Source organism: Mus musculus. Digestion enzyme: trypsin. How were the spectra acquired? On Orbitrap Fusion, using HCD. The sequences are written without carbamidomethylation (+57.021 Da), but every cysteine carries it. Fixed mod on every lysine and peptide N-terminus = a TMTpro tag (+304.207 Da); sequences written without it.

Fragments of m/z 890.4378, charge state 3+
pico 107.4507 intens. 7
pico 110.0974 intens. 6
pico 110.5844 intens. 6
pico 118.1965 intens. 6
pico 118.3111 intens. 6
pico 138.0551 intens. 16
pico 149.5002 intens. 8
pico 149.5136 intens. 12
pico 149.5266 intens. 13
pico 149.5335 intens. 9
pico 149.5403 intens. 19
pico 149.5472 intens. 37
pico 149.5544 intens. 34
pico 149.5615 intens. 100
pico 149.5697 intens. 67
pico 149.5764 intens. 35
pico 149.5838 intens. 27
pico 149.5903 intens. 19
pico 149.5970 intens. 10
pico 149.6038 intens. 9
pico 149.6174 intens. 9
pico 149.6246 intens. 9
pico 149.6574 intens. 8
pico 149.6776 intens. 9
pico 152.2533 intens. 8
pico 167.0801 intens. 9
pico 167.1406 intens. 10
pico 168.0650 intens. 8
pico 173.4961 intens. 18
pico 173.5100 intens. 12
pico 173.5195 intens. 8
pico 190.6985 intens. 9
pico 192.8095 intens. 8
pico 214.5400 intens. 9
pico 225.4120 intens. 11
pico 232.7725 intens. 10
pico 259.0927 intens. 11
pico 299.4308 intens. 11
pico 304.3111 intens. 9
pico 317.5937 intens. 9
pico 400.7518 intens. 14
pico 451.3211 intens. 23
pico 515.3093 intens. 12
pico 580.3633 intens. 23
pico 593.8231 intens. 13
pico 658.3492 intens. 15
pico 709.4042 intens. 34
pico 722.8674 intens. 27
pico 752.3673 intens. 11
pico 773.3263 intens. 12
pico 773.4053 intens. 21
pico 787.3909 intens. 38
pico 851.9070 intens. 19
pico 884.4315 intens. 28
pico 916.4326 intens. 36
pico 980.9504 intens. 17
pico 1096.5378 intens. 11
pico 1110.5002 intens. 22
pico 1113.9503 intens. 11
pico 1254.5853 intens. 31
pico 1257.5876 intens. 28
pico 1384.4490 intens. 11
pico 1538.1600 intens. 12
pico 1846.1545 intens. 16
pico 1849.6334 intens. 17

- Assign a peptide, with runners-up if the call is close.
  RLPEQEEEEEEEEEEK 99%

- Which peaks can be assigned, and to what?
  400.7518: b4^2+
451.3211: y1
580.3633: y2
593.8231: b7^2+
658.3492: b8^2+
709.4042: y3
722.8674: b9^2+
787.3909: b10^2+
851.9070: b11^2+
884.4315: prec-H2O^3+
916.4326: b12^2+
980.9504: b13^2+
1096.5378: y6

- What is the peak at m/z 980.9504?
  It is b13^2+ at m/z 980.9504: the first 13 residues (RLPEQEEEEEEEE), charge 2+.